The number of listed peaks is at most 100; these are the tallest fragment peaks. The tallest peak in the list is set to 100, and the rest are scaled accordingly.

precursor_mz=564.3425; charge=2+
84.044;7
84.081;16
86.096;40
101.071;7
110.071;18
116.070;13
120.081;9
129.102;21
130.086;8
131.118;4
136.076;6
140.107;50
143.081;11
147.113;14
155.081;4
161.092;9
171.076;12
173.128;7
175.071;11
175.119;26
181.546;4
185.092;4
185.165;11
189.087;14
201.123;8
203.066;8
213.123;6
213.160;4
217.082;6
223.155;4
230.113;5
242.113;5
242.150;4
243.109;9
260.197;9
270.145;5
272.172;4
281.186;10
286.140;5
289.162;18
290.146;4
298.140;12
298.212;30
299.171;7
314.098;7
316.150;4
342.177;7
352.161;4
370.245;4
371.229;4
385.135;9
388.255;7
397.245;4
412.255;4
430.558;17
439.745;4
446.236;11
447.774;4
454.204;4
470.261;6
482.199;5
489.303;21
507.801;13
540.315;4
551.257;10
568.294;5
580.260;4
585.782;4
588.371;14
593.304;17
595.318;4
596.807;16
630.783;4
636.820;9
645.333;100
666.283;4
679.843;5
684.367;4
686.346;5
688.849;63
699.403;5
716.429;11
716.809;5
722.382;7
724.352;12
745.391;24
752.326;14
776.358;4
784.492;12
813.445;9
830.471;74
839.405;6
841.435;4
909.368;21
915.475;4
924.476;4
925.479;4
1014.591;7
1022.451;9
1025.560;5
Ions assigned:
| m/z | ion |
|---|---|
| 147.113 | y1 +K |
| 260.197 | y2 +L |
| 388.255 | y3 +Q |
| 489.303 | y4 +T |
| 588.371 | y5 +V |
| 716.429 | y6 +Q |
| 830.471 | y7 +N |
| 1014.591 | y8 +K(+56.03) |
| 507.801 | y8^2+ |
| 298.212 | b2 +LK(+56.03) |
| 412.255 | b3 +N |
| 540.315 | b4 +Q |
| 129.102 | y1-H2O |
| 130.086 | y1-NH3 |
| 370.245 | y3-H2O |
| 371.229 | y3-NH3 |
| 699.403 | y6-NH3 |
| 813.445 | y7-NH3 |
| 281.186 | b2-NH3 |
| 342.177 | internal NQV |
| 84.044 | Q-NH3 immonium |
| 84.081 | K-NH3 immonium |
| 86.096 | L/I immonium |
| 101.071 | Q immonium |
Matches:
1) LK(+56.03)NQVTQLK (90%)
Calculated mass: 1126.6710 Da
Backbone bonds with an ion: 8 of 8
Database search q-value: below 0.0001
Order not shown by the fragments: none

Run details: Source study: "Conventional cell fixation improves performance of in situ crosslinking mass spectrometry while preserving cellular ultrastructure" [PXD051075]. Species listed for the study: Escherichia coli and Homo sapiens. The sample: strain: A549; material: cells; treatment: no fixation; dose: 1 mM labeling reagent; time: 30 min labeling; medium: Ham's F-12K with 10% FBS. Proteolysis was carried out with trypsin. Mass spectrometer Orbitrap Eclipse, fragmentation HCD.